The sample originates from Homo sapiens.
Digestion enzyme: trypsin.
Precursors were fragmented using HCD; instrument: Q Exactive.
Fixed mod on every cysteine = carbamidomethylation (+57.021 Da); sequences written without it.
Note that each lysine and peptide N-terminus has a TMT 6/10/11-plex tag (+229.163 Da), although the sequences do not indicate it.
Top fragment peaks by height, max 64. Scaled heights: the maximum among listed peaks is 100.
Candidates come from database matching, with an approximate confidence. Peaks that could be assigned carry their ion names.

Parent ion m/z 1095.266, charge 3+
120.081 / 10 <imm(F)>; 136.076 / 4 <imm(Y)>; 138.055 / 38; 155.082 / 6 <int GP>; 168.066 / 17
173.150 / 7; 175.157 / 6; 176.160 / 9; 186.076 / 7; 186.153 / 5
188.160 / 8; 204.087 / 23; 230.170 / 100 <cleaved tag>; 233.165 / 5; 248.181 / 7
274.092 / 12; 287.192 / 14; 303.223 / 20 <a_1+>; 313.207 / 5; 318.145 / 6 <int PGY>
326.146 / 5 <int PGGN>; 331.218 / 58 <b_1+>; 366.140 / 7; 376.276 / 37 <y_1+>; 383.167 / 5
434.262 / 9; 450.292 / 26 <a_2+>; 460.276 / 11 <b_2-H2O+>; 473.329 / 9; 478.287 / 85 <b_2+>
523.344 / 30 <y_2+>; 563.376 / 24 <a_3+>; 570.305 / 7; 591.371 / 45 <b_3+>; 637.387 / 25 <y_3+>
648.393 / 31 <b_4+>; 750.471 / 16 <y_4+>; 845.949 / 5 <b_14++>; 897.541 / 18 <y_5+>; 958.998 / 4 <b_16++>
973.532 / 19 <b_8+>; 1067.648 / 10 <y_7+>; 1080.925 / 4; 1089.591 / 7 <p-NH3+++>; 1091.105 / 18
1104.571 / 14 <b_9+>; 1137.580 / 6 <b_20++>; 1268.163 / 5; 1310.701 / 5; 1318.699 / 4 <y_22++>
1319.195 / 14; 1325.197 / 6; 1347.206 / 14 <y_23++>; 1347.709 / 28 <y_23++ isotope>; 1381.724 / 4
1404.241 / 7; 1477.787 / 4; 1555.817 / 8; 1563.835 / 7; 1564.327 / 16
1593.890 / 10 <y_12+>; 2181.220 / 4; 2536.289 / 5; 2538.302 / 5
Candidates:
#1 TFIGPGGNMPGYLRPETAQGIFLNFK, 99%
Modifications: only the fixed ones
Matched intensity: 68%
Cleavages seen: 15 of 25
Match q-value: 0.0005
Organism: Homo sapiens